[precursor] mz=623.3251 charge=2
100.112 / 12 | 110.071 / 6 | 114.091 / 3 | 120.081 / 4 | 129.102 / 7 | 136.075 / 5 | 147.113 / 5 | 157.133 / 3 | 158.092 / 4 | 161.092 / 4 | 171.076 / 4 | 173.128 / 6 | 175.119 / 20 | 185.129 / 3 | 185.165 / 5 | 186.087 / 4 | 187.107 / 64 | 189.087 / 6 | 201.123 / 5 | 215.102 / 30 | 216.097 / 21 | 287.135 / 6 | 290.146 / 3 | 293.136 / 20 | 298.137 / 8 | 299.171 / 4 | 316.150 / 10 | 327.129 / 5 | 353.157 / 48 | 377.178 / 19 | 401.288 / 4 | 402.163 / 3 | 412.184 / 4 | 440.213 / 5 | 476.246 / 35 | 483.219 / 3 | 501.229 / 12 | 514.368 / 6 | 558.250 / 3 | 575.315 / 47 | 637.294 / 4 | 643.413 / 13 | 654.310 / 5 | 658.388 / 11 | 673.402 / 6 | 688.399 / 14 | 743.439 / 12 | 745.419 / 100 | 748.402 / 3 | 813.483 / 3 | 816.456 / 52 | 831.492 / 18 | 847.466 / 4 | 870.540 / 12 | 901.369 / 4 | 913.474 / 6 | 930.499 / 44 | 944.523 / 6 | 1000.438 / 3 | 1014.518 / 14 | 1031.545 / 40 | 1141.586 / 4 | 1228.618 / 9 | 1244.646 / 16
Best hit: DVTNAGLVVSDR
P(correct): 99%
Modified residues: none; Formula: C51H88N16O20; Theoretical neutral mass: 1244.6361 Da; Bond coverage: 10 of 11; Neutral mass: 1244.636 Da; Order not fixed by the main ion series: D1-V2
Peak labels: 745.419 y7 | 187.107 a2 | 816.456 y8 | 575.315 y5 | 930.499 y9 | 1031.545 y10 | 476.246 y4 | 215.102 b2 | 216.097 int(TN) | 175.119 y1 | 377.178 y3 | 688.399 y6 | 1014.518 y10-NH3 | 501.229 b5 | 316.150 b3 | 298.137 b3-H2O | 287.135 int(TNA) | 913.474 y9-NH3 | 173.128 int(VT-CO) | 201.123 int(VT) | 654.310 b7-NH3 | 412.184 b4-H2O | 186.087 int(NA) | 158.092 y1-NH3 | 290.146 y2 | 483.219 b5-H2O | 558.250 b6

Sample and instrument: Sample source (organism): Nicotiana benthamiana. Conditions of this sample: material: leaf nuclear fractions and isolated Cajal bodies; extract: fluorescence-activated sorted nuclei and particles, crosslink reversed; method: label-free, Orbitrap Exploris 480, top20 HCD; pooled peak list. Peptides were produced with trypsin as the protease. Where isotope peaks gave a fragment's charge, it was converted to its singly charged m/z.